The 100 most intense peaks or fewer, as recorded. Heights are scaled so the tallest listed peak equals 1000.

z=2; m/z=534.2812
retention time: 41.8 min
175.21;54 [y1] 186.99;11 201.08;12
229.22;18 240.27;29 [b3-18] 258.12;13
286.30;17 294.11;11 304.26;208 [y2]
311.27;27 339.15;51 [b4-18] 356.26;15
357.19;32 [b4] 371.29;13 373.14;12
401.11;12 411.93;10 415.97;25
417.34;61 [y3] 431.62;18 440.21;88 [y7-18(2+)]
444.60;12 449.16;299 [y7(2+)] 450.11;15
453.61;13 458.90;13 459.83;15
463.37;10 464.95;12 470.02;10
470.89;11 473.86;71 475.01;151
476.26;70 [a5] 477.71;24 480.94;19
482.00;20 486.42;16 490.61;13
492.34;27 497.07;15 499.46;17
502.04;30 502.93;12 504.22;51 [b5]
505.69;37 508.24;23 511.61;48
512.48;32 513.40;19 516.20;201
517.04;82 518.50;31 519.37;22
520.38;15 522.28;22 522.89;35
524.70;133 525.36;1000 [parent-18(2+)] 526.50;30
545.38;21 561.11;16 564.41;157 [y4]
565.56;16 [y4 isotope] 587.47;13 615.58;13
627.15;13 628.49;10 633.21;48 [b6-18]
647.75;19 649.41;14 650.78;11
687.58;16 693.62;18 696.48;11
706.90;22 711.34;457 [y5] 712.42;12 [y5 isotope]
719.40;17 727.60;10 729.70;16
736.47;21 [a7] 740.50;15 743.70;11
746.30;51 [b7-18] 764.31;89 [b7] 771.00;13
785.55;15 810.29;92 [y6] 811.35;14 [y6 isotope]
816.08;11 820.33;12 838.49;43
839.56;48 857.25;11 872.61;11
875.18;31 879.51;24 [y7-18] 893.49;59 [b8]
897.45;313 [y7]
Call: GLSVM[Oxidation]FLER, very strong
Share of listed intensity explained: 63%
Precursor neutral mass: 1066.548 Da

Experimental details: Organism(s): Verticillium longisporum. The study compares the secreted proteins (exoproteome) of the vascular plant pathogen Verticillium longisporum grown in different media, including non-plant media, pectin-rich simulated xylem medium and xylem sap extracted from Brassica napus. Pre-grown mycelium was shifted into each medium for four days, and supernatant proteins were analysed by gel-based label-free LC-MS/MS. Peptides were generated by digestion with trypsin. MS2 spectra: CID, acquired on LTQ Orbitrap Velos. Fragment m/z values are accurate only to about 0.5.